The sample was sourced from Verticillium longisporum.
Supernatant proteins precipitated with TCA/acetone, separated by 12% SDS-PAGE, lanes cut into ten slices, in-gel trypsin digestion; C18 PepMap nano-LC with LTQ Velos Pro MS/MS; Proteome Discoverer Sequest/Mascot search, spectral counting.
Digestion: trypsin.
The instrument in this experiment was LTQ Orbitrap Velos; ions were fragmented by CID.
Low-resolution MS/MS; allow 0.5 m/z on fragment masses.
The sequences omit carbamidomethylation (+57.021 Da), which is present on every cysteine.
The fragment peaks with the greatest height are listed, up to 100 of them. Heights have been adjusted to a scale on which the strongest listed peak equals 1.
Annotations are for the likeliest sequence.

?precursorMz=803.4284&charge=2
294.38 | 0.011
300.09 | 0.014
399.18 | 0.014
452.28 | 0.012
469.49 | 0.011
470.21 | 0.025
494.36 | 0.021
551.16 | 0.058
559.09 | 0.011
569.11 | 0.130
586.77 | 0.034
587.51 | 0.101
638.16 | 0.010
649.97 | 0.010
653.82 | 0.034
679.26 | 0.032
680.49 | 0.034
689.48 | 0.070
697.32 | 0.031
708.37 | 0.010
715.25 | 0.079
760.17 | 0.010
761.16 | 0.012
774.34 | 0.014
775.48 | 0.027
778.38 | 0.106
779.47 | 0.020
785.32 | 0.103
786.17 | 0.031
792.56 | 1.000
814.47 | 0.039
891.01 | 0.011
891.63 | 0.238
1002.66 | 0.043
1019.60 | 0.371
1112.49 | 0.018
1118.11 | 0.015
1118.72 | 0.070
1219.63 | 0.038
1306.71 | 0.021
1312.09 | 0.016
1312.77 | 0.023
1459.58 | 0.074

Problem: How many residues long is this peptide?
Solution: The peptide has 15 residues.

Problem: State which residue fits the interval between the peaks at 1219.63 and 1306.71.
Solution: The two peaks differ by 87.08; this matches serine (S), residue mass 87.03.

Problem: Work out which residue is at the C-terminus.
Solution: The residue is lysine (K).

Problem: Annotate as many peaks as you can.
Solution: 470.21: b5-H2O | 494.36: y4 | 569.11: b6-H2O | 587.51: b6 | 653.82: y12++ | 680.49: y13-H2O++ | 689.48: y13++ | 697.32: b7-H2O | 715.25: b7 | 775.48: y7-NH3 | 792.56: y7 | 814.47: b8 | 891.63: y8 | 1002.66: y9-NH3 | 1019.60: y9 | 1118.72: y10 | 1219.63: y11 | 1306.71: y12 | 1312.77: b13 | 1459.58: b14

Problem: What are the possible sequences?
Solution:
1) DIASTVQVPSNSLFK	0.99